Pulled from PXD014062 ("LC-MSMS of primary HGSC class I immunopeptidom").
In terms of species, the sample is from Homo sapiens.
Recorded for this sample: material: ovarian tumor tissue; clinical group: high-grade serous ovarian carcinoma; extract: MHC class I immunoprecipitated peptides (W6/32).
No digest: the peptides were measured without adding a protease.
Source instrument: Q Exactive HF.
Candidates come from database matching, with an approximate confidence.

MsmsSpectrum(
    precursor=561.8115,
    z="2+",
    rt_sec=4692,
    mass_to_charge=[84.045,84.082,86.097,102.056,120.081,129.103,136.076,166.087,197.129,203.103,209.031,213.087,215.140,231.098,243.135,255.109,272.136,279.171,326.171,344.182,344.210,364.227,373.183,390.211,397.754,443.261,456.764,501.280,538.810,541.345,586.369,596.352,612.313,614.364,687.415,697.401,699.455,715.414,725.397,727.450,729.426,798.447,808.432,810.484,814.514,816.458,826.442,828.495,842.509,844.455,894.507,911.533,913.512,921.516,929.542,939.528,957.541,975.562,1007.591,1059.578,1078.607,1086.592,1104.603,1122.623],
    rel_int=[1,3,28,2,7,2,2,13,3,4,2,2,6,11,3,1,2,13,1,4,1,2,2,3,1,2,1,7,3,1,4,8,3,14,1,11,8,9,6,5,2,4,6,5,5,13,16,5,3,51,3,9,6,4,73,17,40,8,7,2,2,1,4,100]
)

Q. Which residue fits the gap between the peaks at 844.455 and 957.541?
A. Delta = 113.086; match: leucine or isoleucine (L/I) (residue mass 113.084).

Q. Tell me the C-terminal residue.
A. Phenylalanine [F].

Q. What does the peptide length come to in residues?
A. Number of residues: 9.

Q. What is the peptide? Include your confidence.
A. DRTKITELF, 0.99

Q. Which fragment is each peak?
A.
84.045  imm. E-H2O
84.082  imm. K-NH3
86.097  imm. L/I
102.056  imm. E
120.081  imm. F
166.087  y1
197.129  int. IT-H2O
203.103  int. TE-CO
213.087  int. TE-H2O
215.140  int. IT
231.098  int. TE
243.135  int. EL
255.109  b2-NH3
272.136  b2
279.171  y2
326.171  int. ITE-H2O
344.182  int. ITE
373.183  b3
501.280  b4
586.369  a5
596.352  b5-H2O
614.364  b5
687.415  a6
697.401  b6-H2O
715.414  b6
816.458  a7
826.442  b7-H2O
844.455  b7
929.542  a8
939.528  b8-H2O
957.541  b8
1007.591  y8
1122.623  precursor

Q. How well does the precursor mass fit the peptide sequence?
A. The calculated m/z is 561.8113, so the error is +0.3 ppm.